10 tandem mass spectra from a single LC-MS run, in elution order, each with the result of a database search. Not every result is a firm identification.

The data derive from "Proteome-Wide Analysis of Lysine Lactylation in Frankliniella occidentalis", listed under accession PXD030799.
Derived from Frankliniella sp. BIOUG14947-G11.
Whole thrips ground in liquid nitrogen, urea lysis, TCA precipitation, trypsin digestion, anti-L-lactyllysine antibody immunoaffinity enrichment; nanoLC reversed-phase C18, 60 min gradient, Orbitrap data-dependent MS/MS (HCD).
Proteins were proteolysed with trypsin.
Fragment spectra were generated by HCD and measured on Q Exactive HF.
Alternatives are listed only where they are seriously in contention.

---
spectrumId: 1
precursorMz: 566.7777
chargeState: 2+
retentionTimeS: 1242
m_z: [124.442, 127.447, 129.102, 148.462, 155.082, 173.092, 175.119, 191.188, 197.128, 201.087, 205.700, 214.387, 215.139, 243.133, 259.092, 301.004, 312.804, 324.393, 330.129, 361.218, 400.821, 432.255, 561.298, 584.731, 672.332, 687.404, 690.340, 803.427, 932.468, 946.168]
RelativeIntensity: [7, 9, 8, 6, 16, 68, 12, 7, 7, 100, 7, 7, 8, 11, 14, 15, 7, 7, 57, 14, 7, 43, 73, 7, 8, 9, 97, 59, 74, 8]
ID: AEELEEAK[+58.0055]R (medium, 75%)
Assigned peaks: 173.09 a2, 175.12 y1, 201.09 b2, 215.14 EL-CO internal, 243.13 EL internal, 259.09 EE internal, 330.13 b3, 361.22 y2, 432.26 y3, 561.30 y4, 672.33 y5-H2O, 690.34 y5, 803.43 y6, 932.47 y7

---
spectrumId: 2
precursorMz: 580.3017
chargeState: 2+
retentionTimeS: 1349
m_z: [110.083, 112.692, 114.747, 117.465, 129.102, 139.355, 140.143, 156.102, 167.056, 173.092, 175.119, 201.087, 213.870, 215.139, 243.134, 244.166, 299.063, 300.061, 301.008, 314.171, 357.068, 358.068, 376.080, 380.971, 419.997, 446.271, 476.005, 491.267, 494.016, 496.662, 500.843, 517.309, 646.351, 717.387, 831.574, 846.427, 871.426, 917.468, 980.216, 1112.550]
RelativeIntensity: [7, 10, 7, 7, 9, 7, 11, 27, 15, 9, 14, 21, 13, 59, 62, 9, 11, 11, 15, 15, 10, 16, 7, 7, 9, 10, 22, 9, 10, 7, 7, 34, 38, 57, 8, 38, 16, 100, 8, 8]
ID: LEAEAEAAK[+72.0211]R (fairly high, 90%)
Explained intensity: 60%
Assigned peaks: 173.09 EA-CO internal, 175.12 y1, 201.09 EA internal, 215.14 a2, 243.13 b2, 314.17 b3, 446.27 y3, 517.31 y4, 646.35 y5, 717.39 y6, 846.43 y7, 917.47 y8

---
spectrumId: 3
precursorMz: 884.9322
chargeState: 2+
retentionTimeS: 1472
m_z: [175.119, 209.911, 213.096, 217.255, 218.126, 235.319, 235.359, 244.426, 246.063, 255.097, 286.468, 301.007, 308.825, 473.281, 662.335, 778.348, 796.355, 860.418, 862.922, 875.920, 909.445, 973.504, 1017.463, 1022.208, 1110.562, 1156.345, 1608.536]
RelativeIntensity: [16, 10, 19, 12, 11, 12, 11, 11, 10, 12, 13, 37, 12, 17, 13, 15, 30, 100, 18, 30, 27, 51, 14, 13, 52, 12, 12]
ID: TGATDNVHISGQDVAQR (fairly high, 90%)
Explained intensity: 60%
Assigned peaks: 175.12 y1, 473.28 y4, 662.34 y12^2+, 778.35 b8-H2O, 796.36 b8, 860.42 y8, 875.92 parent-H2O^2+, 909.45 b9, 973.50 y9, 1110.56 y10

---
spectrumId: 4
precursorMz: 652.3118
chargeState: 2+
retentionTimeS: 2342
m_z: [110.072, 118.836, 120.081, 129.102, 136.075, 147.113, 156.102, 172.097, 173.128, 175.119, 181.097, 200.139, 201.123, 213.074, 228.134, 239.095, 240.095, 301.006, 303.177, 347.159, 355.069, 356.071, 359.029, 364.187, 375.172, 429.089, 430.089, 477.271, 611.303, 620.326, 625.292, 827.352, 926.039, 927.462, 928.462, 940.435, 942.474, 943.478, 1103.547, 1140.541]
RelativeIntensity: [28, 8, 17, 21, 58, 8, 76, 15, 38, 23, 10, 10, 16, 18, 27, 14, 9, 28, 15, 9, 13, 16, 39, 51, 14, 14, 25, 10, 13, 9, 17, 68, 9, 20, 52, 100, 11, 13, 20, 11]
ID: YK[+72.0211]ISDTSFDR (fairly high, 90%)
Explained intensity: 36%
Assigned peaks: 120.08 imm(F), 136.08 imm(Y), 175.12 y1, 347.16 b2-NH3, 364.19 b2, 477.27 b3, 625.29 y5, 827.35 y7, 940.44 y8

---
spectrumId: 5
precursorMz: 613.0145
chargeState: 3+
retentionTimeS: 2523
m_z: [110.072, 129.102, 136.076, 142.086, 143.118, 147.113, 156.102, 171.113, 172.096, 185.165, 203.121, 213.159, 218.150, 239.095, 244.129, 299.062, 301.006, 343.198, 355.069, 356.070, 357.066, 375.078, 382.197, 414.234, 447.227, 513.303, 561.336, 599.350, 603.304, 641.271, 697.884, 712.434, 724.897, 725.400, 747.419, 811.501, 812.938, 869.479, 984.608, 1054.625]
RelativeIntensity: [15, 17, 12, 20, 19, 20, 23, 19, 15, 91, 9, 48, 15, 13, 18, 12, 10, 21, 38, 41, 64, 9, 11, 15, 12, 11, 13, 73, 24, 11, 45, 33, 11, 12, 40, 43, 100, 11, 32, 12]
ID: VIMVTGDHPITAK[+72.0211]AIAK (low, 60%)
Assigned peaks: 110.07 imm(H), 129.10 y1-H2O, 147.11 y1, 185.17 a2, 213.16 b2, 218.15 y2, 343.20 AK[+72.0211]A internal, 561.34 y10^2+, 697.88 y13^2+, 747.42 y14^2+, 812.94 y15^2+, 869.48 y16^2+, 984.61 y9

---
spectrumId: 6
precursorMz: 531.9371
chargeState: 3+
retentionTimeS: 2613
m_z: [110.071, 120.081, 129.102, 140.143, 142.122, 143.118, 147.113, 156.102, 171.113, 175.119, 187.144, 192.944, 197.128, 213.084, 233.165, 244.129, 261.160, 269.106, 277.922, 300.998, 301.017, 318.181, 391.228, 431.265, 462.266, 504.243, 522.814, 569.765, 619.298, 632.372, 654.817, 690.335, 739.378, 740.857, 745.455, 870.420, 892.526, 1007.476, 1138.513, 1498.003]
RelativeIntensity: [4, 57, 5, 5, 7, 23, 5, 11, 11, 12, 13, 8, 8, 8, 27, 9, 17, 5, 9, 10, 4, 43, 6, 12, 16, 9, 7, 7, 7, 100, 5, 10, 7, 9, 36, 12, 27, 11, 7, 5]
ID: ITAAVMHMGGMK[+72.0211]FK (fairly high, 85%)
Explained intensity: 31%
Assigned peaks: 110.07 imm(H), 120.08 imm(F), 129.10 y1-H2O, 147.11 y1, 187.14 a2, 197.13 b2-H2O, 244.13 TAA internal, 504.24 y8^2+, 569.77 y9^2+, 619.30 y10^2+, 654.82 y11^2+, 690.34 y12^2+, 739.38 y6, 740.86 y13^2+, 870.42 y7, 1007.48 y8, 1138.51 y9

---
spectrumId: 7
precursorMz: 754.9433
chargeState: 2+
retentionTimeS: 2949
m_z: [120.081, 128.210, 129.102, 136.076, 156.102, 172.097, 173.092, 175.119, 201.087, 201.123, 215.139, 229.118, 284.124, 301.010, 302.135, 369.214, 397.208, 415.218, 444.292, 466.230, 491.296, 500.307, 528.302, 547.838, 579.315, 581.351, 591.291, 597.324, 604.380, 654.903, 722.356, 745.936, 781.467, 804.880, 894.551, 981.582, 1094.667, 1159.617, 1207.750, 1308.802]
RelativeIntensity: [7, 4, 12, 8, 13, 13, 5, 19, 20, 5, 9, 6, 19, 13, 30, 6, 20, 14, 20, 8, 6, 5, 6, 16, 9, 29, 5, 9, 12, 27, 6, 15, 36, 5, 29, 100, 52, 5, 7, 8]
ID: AETLLSIK[+72.0211]HGLVR (fairly high, 90%)
Explained intensity: 81%
Assigned peaks: 173.09 a2, 175.12 y1, 201.09 b2, 201.12 LS internal, 215.14 TL internal, 284.12 b3-H2O, 302.14 b3, 397.21 b4-H2O, 415.22 b4, 444.29 y4, 491.30 y8^2+, 500.31 a5, 528.30 b5, 547.84 y9^2+, 581.35 y5, 597.32 b6-H2O, 604.38 y10^2+, 654.90 y11^2+, 745.94 parent-H2O^2+, 781.47 y6, 894.55 y7, 981.58 y8, 1094.67 y9, 1207.75 y10, 1308.80 y11

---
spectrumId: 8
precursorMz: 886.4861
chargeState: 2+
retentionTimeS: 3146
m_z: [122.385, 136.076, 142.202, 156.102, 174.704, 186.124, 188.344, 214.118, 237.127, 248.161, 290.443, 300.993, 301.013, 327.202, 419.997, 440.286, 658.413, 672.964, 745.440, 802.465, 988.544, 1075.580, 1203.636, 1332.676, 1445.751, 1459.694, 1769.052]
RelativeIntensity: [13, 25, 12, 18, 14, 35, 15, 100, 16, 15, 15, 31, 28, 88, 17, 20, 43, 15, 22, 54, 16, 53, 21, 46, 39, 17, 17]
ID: NVILEQSWGSPK[+72.0211]ITK (fairly high, 90%)
Explained intensity: 69%
Assigned peaks: 186.12 a2, 214.12 b2, 248.16 y2, 327.20 b3, 440.29 b4, 658.41 y5, 745.44 y6, 802.47 y7, 988.54 y8, 1075.58 y9, 1203.64 y10, 1332.68 y11, 1445.75 y12

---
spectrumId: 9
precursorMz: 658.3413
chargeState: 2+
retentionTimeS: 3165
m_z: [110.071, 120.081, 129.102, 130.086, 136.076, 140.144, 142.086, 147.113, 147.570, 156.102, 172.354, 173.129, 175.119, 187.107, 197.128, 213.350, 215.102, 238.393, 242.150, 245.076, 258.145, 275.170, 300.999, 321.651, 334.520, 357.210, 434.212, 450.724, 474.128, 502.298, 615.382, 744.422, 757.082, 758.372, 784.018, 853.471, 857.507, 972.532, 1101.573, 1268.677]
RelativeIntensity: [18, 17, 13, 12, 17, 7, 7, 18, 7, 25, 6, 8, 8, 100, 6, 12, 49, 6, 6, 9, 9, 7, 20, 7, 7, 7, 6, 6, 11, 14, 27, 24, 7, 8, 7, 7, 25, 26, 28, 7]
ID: DVEDLELNLQK (high, 99%)
Explained intensity: 60%
Assigned peaks: 129.10 y1-H2O, 130.09 y1-NH3, 147.11 y1, 187.11 a2, 215.10 b2, 242.15 LQ internal, 245.08 ED internal, 258.15 y2-NH3, 275.17 y2, 502.30 y4, 615.38 y5, 744.42 y6, 857.51 y7, 972.53 y8, 1101.57 y9

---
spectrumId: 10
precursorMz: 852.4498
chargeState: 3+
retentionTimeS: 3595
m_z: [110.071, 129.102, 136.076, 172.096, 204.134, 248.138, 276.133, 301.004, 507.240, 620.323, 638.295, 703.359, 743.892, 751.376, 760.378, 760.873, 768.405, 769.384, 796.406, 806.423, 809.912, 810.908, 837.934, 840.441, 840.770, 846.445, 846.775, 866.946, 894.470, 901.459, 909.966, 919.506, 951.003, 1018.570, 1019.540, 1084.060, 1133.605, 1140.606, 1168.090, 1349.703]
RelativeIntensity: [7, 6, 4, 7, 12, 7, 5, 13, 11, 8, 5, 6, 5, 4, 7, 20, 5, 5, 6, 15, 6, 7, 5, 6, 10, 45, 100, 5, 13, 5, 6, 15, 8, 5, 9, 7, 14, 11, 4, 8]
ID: Q[+0.9840]FLEHILTSHK[+86.0368]DVLSVISTDGK selected as M+1 (very low, 25%); alternatively QFLEHILTSHK[+86.0368]DVLSVISTDGK selected as M+2 (very low, 15%)
Assigned peaks (best match): 110.07 imm(H), 129.10 y1-H2O, 204.13 y2, 507.24 y5, 620.32 y6, 638.30 b5-H2O, 751.38 b6-H2O, 760.38 b12-NH3^2+, 760.87 b12-NH3^2+ M+1, 769.38 b6, 806.42 y8, 809.91 b13-NH3^2+, 846.45 parent-NH3^3+, 846.78 parent-NH3^3+ M+1, 909.97 b15-NH3^2+, 919.51 y9, 1018.57 y10, 1133.61 y11